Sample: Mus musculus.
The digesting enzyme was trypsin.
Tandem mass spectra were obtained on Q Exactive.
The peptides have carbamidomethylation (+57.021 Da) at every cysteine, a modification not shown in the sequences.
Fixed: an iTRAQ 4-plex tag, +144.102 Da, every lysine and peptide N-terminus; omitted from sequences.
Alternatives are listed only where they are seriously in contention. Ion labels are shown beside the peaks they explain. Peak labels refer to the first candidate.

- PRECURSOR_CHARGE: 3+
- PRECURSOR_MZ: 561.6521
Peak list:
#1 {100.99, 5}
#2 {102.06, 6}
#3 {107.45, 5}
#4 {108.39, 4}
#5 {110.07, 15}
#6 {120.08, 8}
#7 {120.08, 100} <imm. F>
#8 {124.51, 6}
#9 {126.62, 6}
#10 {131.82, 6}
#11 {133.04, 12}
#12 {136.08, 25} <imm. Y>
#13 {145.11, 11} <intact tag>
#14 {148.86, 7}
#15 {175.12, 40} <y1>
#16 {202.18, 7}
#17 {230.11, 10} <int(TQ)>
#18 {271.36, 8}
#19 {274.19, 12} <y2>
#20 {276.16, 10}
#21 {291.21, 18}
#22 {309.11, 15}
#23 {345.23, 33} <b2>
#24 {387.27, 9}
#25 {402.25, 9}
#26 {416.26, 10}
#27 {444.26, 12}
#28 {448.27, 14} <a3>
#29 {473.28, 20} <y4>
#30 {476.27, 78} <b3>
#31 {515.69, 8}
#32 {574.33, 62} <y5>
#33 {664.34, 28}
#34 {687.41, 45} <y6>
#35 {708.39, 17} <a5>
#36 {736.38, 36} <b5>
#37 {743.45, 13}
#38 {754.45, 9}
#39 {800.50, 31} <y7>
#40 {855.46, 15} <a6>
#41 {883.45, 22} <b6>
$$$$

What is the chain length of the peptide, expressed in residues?
Peptide length = 13 residues.

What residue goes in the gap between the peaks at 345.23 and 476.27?
Taking the difference yields 131.04, in agreement with methionine (M), residue mass 131.04.

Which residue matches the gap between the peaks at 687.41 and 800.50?
Subtraction gives 113.09, which matches the residue mass of leucine or isoleucine (L/I) (113.08).

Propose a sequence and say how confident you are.
1. SLMPYFLLTQAVR - confident